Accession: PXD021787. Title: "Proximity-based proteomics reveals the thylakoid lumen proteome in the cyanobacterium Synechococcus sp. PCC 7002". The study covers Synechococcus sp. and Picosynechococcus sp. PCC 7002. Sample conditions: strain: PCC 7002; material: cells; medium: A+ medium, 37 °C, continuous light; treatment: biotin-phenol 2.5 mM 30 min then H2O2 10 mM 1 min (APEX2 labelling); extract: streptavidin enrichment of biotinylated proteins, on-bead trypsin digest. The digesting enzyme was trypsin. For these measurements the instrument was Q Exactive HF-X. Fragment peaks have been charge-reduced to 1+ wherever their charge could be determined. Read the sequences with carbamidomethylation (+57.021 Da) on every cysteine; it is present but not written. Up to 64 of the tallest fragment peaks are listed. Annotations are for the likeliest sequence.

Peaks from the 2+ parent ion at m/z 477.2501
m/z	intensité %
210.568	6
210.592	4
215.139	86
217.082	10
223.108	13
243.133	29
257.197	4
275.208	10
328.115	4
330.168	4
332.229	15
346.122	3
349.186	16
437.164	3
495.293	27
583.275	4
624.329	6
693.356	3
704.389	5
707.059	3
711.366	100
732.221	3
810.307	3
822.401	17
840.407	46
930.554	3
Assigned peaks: [(275.208, "y2+"), (332.229, "y3+"), (495.293, "y4+"), (624.329, "y5+"), (711.366, "y6+"), (840.407, "y7+"), (243.133, "b2+"), (330.168, "b3+"), (257.197, "y2-H2O+"), (693.356, "y6-H2O+"), (822.401, "y7-H2O+"), (215.139, "a2+"), (217.082, "ES internal"), (328.115, "ESE-H2O internal"), (346.122, "ESE internal"), (349.186, "YGK internal"), (437.164, "SEYG internal")]
Top candidate: LESEYGKK
Est. probability: 0.99
PTMs: none; Molecular formula: C42H68N10O15; Theoretical neutral mass: 952.4866 Da; Matched intensity: 90%; Bonds covered: 6 of 7; From protein: Photosystem II extrinsic protein U (psbU, P74765); Location: 52-59; Precursor neutral mass: 952.486 Da; Cleavage: one end was not made by the enzyme; Order not shown by the fragments: none